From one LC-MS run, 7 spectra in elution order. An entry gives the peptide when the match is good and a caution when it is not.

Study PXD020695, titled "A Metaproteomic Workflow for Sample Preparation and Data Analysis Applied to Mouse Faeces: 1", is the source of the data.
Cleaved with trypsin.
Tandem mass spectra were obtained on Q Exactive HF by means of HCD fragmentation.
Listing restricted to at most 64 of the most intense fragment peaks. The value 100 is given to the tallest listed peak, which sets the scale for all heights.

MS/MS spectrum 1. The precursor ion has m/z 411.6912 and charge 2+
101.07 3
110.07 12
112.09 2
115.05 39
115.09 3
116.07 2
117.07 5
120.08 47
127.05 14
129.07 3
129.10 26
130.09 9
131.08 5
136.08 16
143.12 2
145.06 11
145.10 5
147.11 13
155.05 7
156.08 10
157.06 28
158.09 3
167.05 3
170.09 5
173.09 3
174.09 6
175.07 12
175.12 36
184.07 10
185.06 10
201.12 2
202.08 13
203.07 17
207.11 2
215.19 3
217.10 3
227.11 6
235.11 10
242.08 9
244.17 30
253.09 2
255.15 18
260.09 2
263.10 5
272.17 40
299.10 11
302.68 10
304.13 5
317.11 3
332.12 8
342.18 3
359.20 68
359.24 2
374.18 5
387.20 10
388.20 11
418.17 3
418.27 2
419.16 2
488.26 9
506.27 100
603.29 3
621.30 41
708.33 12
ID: GGSDFSPR - 95%
Marked peaks: [(506.27, "y4"), (359.20, "y3"), (120.08, "imm(F)"), (621.30, "y5"), (272.17, "y2"), (115.05, "b2"), (175.12, "y1"), (255.15, "y2-NH3"), (203.07, "SD internal"), (127.05, "GS-H2O internal"), (202.08, "b3"), (175.07, "SD-CO internal"), (708.33, "y6"), (145.06, "GS internal"), (299.10, "b4-H2O"), (235.11, "FS internal"), (185.06, "SD-H2O internal"), (184.07, "b3-H2O"), (242.08, "GSD-H2O internal"), (488.26, "y4-H2O"), (174.09, "a3"), (117.07, "GS-CO internal"), (374.18, "y7-H2O²⁺"), (263.10, "DF internal"), (342.18, "y3-NH3"), (158.09, "y1-NH3"), (317.11, "b4"), (217.10, "FS-H2O internal"), (603.29, "y5-H2O"), (112.09, "imm(R-NH3)"), (260.09, "GSD internal"), (207.11, "FS-CO internal")]

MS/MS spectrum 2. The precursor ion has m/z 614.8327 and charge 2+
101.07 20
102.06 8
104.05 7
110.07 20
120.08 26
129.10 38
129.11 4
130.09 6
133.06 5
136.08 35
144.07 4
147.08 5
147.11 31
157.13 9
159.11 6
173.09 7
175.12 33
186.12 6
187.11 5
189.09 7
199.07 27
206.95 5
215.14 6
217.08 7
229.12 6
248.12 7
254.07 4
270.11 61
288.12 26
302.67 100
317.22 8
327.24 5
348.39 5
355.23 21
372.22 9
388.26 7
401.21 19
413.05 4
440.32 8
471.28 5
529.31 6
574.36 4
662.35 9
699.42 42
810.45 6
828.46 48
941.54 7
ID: DTAIEGLKPER - 95%
Marked peaks: [(270.11, "b3-H2O"), (828.46, "b8"), (699.42, "y6"), (175.12, "y1"), (199.07, "b2-H2O"), (288.12, "b3"), (401.21, "y3"), (102.06, "imm(E)"), (217.08, "b2"), (941.54, "y8"), (189.09, "a2"), (529.31, "y4"), (810.45, "b8-H2O"), (471.28, "y8²⁺")]

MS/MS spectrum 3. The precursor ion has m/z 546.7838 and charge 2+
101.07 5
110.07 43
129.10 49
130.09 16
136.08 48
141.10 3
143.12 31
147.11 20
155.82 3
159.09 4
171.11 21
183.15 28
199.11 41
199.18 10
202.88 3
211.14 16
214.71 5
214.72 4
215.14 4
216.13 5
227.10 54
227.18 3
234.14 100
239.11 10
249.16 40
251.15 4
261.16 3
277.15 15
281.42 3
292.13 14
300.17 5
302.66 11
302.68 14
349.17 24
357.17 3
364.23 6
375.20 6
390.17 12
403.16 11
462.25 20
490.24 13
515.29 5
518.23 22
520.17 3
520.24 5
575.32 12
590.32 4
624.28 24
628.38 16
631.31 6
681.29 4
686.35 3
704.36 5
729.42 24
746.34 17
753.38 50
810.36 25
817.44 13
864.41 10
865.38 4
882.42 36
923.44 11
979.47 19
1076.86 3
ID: LPEYQIDSK - 99%
Marked peaks: [(234.14, "y2"), (753.38, "y6"), (129.10, "y1-H2O"), (136.08, "imm(Y)"), (882.42, "y7"), (183.15, "a2"), (349.17, "y3"), (518.23, "PEYQ internal"), (147.11, "y1"), (462.25, "y4"), (979.47, "y8"), (746.34, "PEYQID internal"), (130.09, "y1-NH3"), (211.14, "b2"), (490.24, "y8²⁺"), (390.17, "PEY internal"), (864.41, "y7-H2O"), (631.31, "b5"), (101.07, "imm(Q)"), (216.13, "y2-H2O"), (520.24, "YQID internal"), (590.32, "y5"), (357.17, "QID internal")]

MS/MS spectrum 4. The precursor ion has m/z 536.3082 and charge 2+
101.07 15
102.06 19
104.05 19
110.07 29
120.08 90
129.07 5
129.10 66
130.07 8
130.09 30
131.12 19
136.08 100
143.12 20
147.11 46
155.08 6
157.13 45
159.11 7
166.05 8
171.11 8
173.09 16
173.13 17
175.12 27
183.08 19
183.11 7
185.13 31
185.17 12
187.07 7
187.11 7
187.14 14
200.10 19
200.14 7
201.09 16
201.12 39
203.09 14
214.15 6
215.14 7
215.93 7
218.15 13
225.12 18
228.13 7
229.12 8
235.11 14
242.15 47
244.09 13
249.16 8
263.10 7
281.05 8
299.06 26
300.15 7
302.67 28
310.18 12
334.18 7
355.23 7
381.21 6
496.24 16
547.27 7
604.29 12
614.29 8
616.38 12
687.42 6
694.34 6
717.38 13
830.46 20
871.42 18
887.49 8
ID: IQIIGADVDK - 90%
Marked peaks: [(129.10, "y1-H2O"), (242.15, "b2"), (147.11, "y1"), (130.09, "y1-NH3"), (830.46, "y8"), (225.12, "b2-NH3"), (101.07, "imm(Q)"), (717.38, "y7"), (604.29, "y6"), (547.27, "y5"), (355.23, "b3"), (214.15, "a2")]

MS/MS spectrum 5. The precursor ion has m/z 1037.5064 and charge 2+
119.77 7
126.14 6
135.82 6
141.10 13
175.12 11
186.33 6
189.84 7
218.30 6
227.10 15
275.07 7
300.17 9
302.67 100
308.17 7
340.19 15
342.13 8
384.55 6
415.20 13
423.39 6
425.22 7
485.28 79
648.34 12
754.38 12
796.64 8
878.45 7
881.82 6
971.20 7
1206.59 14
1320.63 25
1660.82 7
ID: LWDPELNTNNGTAYPNVR - 90%
Marked peaks: [(485.28, "y4"), (1320.63, "y12"), (227.10, "PE internal"), (340.19, "PEL internal"), (1206.59, "y11"), (415.20, "b3"), (754.38, "b6"), (648.34, "y5"), (175.12, "y1"), (300.17, "b2"), (342.13, "DPE internal")]

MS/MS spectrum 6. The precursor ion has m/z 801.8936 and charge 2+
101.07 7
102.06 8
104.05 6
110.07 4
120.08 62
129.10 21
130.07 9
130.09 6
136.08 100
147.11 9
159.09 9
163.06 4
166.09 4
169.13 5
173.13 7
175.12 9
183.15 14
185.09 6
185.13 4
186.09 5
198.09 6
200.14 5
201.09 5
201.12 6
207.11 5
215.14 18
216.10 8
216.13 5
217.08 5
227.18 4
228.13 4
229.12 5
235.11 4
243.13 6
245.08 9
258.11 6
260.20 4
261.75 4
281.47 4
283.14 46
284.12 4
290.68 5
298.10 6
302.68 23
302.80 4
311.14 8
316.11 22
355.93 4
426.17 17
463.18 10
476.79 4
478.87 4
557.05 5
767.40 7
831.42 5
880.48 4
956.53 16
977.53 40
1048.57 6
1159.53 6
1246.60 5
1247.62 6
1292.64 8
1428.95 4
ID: YFDEAPLSASDFLK - 95%
Marked peaks: [(136.08, "imm(Y)"), (120.08, "imm(F)"), (283.14, "a2"), (977.53, "y9"), (316.11, "DEA internal"), (129.10, "y1-H2O"), (426.17, "b3"), (463.18, "FDEA internal"), (245.08, "DE internal"), (147.11, "y1"), (311.14, "b2"), (1292.64, "y12"), (102.06, "imm(E)"), (767.40, "y7"), (173.13, "LS-CO internal"), (130.09, "y1-NH3"), (201.12, "LS internal"), (1048.57, "y10"), (298.10, "DEA-H2O internal"), (201.09, "EA internal"), (217.08, "DE-CO internal"), (260.20, "y2"), (880.48, "y8")]

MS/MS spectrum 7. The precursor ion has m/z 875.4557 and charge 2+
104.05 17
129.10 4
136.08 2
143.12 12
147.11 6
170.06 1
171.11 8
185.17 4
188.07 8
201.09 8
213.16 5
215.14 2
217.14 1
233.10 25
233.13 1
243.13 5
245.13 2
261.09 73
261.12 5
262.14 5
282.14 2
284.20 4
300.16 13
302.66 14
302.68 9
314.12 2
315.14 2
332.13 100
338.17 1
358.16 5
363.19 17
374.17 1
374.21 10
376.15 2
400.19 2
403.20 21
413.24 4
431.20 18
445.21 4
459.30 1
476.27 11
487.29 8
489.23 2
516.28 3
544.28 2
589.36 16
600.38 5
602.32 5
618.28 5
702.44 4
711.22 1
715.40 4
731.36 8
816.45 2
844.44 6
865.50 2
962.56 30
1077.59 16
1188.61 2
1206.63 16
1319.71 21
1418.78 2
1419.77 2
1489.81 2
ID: unknown